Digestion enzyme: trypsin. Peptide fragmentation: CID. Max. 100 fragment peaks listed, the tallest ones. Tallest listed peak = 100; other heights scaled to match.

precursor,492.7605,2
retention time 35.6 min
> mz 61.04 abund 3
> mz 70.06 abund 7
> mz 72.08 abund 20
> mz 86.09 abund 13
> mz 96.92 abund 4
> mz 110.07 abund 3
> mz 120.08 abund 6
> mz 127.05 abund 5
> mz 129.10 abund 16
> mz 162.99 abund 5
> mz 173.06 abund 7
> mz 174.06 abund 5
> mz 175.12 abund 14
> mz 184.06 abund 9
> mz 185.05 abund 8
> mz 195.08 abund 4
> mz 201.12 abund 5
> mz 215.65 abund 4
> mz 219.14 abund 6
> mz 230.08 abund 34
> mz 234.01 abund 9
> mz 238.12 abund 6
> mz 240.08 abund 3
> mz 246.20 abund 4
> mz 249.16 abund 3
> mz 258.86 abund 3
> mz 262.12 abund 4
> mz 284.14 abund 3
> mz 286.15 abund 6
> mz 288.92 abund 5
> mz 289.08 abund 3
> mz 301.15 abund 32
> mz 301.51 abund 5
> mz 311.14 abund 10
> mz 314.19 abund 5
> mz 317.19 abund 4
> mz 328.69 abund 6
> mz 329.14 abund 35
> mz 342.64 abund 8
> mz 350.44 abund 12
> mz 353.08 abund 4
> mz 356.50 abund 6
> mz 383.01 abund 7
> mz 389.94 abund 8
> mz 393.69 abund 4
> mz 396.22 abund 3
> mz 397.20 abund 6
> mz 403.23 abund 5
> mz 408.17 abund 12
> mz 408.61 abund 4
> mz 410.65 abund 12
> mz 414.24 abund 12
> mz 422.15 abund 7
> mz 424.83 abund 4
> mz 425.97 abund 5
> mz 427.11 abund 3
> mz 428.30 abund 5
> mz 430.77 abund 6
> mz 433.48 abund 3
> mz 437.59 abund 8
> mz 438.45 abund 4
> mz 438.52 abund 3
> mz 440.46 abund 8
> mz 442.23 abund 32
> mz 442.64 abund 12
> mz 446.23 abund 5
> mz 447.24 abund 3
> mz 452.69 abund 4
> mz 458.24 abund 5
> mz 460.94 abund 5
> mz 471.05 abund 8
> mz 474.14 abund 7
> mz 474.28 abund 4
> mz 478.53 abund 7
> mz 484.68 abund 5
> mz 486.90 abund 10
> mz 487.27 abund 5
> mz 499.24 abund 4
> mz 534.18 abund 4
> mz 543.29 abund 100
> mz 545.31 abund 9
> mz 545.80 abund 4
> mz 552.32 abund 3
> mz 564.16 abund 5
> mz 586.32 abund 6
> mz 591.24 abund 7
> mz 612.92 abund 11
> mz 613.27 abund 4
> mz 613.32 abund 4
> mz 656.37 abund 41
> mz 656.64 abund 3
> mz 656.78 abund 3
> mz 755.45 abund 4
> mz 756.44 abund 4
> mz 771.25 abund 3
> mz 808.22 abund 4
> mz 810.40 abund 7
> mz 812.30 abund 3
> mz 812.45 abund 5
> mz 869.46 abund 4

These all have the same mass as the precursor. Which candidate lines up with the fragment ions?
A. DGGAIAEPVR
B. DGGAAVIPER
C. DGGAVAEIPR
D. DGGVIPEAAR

D
Matches (b and y ions) = 6 for A, 6 for B, 6 for C and 12 for D.

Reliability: almost certain, 99%
Marked peaks:
| m/z | ion |
|---|---|
| 175.12 | y1 |
| 317.19 | y3 |
| 543.29 | y5 |
| 656.37 | y6 |
| 328.69 | y6^2 |
| 755.45 | y7 |
| 812.45 | y8 |
| 173.06 | b2 |
| 230.08 | b3 |
| 329.14 | b4 |
| 442.23 | b5 |
| 810.40 | b9 |
| 311.14 | b4-H2O |
| 301.15 | a4 |
| 414.24 | a5 |
| 70.06 | P immonium |
| 72.08 | V immonium |
| 86.09 | L/I immonium |